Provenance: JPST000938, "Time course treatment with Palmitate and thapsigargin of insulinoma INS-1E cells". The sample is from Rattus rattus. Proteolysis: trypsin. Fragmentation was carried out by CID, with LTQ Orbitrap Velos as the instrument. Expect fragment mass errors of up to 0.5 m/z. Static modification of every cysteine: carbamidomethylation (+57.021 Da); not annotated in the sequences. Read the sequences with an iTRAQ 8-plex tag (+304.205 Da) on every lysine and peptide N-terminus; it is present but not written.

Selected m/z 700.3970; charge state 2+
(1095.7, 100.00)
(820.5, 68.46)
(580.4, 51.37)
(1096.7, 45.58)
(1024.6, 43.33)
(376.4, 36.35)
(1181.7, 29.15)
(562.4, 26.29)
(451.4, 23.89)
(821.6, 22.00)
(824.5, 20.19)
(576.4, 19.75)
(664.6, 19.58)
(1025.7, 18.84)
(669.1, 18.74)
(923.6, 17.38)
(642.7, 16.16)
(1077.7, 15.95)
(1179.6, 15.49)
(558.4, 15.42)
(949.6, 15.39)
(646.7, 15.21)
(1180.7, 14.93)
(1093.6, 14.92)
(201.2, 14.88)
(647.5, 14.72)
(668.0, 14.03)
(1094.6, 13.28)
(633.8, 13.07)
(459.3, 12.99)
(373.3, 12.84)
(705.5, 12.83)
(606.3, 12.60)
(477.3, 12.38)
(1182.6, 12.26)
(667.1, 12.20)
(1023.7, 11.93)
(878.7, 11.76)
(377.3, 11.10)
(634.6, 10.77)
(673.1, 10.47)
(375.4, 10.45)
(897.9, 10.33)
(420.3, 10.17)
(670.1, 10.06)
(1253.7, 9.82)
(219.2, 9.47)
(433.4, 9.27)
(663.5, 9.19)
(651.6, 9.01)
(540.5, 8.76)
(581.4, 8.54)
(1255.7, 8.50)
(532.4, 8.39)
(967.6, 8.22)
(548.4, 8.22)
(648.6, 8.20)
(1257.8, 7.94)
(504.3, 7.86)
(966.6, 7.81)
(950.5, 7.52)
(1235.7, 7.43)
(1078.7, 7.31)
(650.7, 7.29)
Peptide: ATVEDEK - 99%
Mass error: -1.5 ppm
Explained intensity: 42%
Cleavages seen: 6 of 6
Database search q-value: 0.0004
Neutral mass: 1398.779 Da
Order taken from the database: none
Annotated peaks:
- b5, 820.5
- y2, 580.4
- y6, 1024.6
- b1, 376.4
- y2-H2O, 562.4
- y1, 451.4
- b5 M+1, 821.6
- y4, 824.5
- b3, 576.4
- y6 M+1, 1025.7
- y5, 923.6
- b3-H2O, 558.4
- b6, 949.6
- b2-H2O, 459.3
- b4, 705.5
- b2, 477.3
- b1 M+1, 377.3
- y1-H2O, 433.4
- y2 M+1, 581.4
- a3, 548.4
- b6 M+1, 950.5